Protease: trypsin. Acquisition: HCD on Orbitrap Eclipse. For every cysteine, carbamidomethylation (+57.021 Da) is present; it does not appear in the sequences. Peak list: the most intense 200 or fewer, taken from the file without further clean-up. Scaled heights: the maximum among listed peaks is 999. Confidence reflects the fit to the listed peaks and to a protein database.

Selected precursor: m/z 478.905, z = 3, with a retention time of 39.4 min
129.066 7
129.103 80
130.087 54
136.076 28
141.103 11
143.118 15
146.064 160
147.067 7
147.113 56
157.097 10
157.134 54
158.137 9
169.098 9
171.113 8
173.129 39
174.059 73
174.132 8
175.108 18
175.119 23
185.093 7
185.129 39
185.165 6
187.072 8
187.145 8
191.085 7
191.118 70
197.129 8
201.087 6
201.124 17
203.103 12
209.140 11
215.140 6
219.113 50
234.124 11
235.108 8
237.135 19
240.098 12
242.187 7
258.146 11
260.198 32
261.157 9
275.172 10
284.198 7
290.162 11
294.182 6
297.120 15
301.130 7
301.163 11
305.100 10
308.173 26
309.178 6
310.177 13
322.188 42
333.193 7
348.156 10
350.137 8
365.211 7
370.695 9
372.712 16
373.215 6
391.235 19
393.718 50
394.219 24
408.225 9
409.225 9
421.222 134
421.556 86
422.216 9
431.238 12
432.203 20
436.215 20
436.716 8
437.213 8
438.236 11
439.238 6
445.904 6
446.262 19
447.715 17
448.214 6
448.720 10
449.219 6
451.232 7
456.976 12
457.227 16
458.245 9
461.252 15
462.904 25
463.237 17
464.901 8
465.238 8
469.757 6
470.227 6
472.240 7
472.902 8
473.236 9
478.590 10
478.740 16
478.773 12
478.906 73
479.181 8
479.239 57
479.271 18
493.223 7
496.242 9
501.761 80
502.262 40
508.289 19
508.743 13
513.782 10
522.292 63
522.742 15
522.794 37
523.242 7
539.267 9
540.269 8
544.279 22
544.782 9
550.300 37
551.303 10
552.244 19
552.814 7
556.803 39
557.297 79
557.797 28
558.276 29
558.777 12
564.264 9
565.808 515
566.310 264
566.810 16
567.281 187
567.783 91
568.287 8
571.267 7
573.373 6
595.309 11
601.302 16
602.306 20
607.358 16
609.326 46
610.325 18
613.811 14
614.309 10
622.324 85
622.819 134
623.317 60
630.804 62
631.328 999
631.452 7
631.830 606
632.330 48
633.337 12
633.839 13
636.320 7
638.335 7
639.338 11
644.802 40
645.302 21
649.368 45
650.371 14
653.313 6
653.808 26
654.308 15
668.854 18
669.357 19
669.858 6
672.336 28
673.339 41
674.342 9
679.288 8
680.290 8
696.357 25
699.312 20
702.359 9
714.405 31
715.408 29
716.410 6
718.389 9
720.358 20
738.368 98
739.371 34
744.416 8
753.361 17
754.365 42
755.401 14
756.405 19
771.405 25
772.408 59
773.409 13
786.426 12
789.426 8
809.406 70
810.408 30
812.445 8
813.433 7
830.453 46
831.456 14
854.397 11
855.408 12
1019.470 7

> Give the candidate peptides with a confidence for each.
[Acetyl]-MMSGRPGREPFK, 0.99

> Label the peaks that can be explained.
y1-H2O: 129.103
y1-NH3: 130.087
a1: 146.064
a1+i: 147.067
y1: 147.113
b1: 174.059
y2: 294.182
internal SGR: 301.163
b2: 305.100
y3: 391.235
y11^3: 421.222
y11^3+i: 421.556
internal MSGR: 432.203
precursor-H2O^3: 472.902
precursor-H2O^3+i: 473.236
precursor^3: 478.906
precursor^3+i: 479.239
y9-NH3^2: 513.782
y9^2: 522.292
b9^2: 522.742
y9^2+i: 522.794
b9^2+i: 523.242
y10-H2O^2: 556.803
y10-NH3^2: 557.297
y10-NH3^2+i: 557.797
y10^2: 565.808
y10^2+i: 566.310
y10^2+2i: 566.810
b10^2: 571.267
y11-H2O^2: 622.324
y11-NH3^2: 622.819
y11-NH3^2+i: 623.317
y11^2: 631.328
y11^2+i: 631.830
y11^2+2i: 632.330
b11^2: 644.802
b11^2+i: 645.302
y7-H2O: 812.445
y7-NH3: 813.433
y7: 830.453
y7+i: 831.456
Another precursor seems to contribute: FAEYGEIK (2+, m/z 478.74): b2 219.113, y2 260.198, b3 348.156, y4 446.262, y5 609.326, y6 738.368, y7 809.406